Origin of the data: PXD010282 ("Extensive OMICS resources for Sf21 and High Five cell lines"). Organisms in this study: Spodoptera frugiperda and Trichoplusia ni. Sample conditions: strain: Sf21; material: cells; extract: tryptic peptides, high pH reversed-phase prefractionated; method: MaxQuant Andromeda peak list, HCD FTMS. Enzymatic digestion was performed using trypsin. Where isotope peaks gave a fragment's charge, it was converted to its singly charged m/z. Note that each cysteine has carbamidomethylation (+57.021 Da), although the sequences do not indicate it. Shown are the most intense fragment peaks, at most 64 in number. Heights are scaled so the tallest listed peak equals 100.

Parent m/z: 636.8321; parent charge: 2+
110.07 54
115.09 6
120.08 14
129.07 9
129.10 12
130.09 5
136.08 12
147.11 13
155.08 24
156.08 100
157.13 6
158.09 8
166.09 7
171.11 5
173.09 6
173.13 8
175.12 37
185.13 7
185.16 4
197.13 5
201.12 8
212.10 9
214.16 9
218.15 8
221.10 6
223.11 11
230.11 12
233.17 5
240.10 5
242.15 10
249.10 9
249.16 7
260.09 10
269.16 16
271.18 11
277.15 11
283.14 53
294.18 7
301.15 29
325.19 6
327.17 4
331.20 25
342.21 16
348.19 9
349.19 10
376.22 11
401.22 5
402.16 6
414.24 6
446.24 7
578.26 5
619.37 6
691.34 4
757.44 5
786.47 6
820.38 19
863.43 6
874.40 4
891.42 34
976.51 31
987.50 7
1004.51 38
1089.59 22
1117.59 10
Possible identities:
1. RYEELEAIIH	99%
Mods: none | Calculated mass: 1271.6510 Da | Backbone bonds with an ion: 6 of 9 | Precursor neutral mass: 1271.650 Da | Residues the ladder does not order: R1-E4
Peak identities:
- 110.07: imm(H)
- 136.08: imm(Y)
- 156.08: y1
- 269.16: y2
- 578.26: b4
- 691.34: b5
- 820.38: b6
- 863.43: a7
- 874.40: b7-NH3
- 891.42: b7
- 976.51: a8
- 1004.51: b8
- 1089.59: a9
- 1117.59: b9